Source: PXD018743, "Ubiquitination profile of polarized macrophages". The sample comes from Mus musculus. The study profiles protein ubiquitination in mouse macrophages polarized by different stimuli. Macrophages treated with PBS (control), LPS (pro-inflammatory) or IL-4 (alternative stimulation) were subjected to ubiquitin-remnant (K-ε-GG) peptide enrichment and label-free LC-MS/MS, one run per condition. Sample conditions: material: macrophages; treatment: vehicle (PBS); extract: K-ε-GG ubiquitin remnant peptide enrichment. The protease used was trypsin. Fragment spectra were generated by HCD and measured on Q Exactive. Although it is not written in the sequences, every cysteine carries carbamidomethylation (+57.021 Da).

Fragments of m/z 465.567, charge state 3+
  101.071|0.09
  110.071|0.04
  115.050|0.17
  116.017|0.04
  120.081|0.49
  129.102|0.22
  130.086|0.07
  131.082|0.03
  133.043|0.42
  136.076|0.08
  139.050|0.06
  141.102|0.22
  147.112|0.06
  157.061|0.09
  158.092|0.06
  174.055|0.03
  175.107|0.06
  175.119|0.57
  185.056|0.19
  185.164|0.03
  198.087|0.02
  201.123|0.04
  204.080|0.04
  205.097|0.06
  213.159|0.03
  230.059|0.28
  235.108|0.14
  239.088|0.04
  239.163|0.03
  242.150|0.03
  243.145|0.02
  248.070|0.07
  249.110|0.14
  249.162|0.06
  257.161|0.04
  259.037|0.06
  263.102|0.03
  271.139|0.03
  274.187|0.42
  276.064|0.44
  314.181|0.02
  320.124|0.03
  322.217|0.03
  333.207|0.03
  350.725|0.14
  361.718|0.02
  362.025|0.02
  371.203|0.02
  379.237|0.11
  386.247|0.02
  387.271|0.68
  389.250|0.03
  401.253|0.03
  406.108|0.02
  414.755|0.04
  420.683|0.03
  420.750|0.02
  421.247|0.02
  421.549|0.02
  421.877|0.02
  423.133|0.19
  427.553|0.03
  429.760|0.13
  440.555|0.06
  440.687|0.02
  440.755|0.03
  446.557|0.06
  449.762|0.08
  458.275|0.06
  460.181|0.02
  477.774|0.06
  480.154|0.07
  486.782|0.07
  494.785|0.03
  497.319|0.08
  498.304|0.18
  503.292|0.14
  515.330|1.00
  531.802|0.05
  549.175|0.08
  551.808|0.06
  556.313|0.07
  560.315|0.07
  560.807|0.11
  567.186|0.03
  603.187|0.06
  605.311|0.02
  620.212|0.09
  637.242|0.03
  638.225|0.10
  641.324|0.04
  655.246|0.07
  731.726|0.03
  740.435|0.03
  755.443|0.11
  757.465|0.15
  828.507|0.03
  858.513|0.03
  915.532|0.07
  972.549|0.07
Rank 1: CDFGSAK[GG]QLVR
Confidence in the match: 99%
Competing matches: none
Mods: a diglycine remnant of ubiquitin on K7 | Formula: C58H95N19O19S | Theoretical neutral mass: 1393.6772 Da | Matched intensity: 63% | Bonds covered: 9 of 10 | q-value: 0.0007 | Precursor neutral mass: 1393.679 Da | Specificity: one end was not made by the enzyme | Residues the ladder does not order: C1-D2
Annotation: 175.119: y1, 274.187: y2, 387.271: y3, 515.330: y4, 757.465: y5, 379.237: y5++, 828.507: y6, 414.755: y6++, 915.532: y7, 458.275: y7++, 972.549: y8, 486.782: y8++, 560.315: y9++, 276.064: b2, 423.133: b3, 480.154: b4, 567.186: b5, 638.225: b6, 440.687: b7++, 158.092: y1-NH3, 257.161: y2-NH3, 497.319: y4-H2O, 498.304: y4-NH3, 740.435: y5-NH3, 449.762: y7-NH3++, 477.774: y8-H2O++, 551.808: y9-NH3++, 549.175: b5-H2O, 620.212: b6-H2O, 133.043: a1, 248.070: a2, 185.164: int. LV-CO, 205.097: int. FG, 213.159: int. LV, 235.108: int. DF-CO, 242.150: int. QL, 263.102: int. DF, 314.181: int. AK[GG], 320.124: int. DFG, 371.203: int. K[GG]Q, 101.071: Q immonium, 120.081: F immonium